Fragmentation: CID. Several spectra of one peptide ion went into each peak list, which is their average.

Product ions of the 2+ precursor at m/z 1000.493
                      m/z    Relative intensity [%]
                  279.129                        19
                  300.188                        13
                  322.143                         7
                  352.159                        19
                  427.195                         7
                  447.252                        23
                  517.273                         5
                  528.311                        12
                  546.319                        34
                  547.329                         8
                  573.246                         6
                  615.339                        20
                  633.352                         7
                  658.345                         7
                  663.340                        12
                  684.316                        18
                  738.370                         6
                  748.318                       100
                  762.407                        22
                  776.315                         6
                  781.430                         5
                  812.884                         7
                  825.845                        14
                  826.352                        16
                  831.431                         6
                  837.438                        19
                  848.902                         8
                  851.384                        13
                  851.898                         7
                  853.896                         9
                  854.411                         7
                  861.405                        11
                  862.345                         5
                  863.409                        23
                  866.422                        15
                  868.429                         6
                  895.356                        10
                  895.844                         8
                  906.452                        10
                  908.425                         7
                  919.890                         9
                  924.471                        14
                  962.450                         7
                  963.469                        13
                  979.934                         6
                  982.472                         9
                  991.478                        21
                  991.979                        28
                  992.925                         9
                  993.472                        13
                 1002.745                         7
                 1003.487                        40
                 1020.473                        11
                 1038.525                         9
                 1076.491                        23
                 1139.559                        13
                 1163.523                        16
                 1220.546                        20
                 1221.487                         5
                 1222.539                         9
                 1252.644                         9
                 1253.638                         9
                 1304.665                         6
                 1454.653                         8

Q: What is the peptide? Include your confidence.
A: SVIFVSFGSGGTLPAEEM[Oxidation]R
Reliability: confident
Other possibilities: none in contention

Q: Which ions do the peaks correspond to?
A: y6 = 748.318, y7 +L = 861.405, y8 +T = 962.450, y10 +GG = 1076.491, y11 +S = 1163.523, y12 +G = 1220.546, y13 2+ +F = 684.316, y14 +S = 1454.653, b3 +SVI = 300.188, b4 +F = 447.252, b5 +V = 546.319, b6 +S = 633.352, b8 +FG = 837.438, b9 +S = 924.471, b11 +GG = 1038.525, b12 +T = 1139.559, b13 +L = 1252.644, b5-H2O = 528.311, b6-H2O = 615.339, b7-H2O = 762.407, b9-H2O = 906.452, b10-H2O = 963.469, precursor-H2O 2+ = 991.478, precursor-NH3 2+ = 991.979, b5 iso1 = 547.329, b13 iso1 = 1253.638

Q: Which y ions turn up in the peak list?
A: y6, y7, y8, y10, y11, y12, y13 and y14.

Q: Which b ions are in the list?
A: b3, b4, b5, b6, b8, b9, b11, b12 and b13.